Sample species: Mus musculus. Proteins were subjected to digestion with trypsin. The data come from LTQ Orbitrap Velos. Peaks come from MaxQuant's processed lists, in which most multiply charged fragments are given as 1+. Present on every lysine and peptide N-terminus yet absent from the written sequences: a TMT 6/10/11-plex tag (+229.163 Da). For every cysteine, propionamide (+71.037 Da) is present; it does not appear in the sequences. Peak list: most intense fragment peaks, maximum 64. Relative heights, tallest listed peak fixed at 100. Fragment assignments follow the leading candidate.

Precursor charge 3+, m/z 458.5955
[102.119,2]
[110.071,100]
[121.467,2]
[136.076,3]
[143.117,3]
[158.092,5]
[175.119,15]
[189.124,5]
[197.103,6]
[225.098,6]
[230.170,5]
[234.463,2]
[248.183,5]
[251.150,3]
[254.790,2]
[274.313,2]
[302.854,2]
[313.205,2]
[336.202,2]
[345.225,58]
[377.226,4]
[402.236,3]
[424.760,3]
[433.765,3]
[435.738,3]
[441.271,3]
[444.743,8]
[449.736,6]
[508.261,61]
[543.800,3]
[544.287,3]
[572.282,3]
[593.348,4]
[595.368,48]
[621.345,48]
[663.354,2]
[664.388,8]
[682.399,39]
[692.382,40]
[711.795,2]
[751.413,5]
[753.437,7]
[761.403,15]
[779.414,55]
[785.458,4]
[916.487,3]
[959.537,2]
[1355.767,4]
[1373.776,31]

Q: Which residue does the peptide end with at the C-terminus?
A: Arginine, symbol R.

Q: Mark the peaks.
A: {"H immonium": 110.071, "Y immonium": 136.076, "y1-NH3": 158.092, "y1": 175.119, "internal SH-CO": 197.103, "internal SH": 225.098, "cleaved tag": 230.170, "internal HL": 251.150, "y3": 345.225, "y7++": 377.226, "y8-H2O++": 424.760, "y8++": 433.765, "b6-H2O++": 449.736, "b2": 508.261, "a3": 593.348, "y5": 595.368, "b3": 621.345, "y6-H2O": 664.388, "y6": 682.399, "b4": 692.382, "y7": 753.437, "b5-H2O": 761.403, "b5": 779.414, "prec": 1373.776}

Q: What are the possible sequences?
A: {"YDLASHLGIR": "almost certain"}

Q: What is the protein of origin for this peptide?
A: Microtubule cross-linking factor 3 (Mtcl3, Q6NZL0), residues 734 to 743.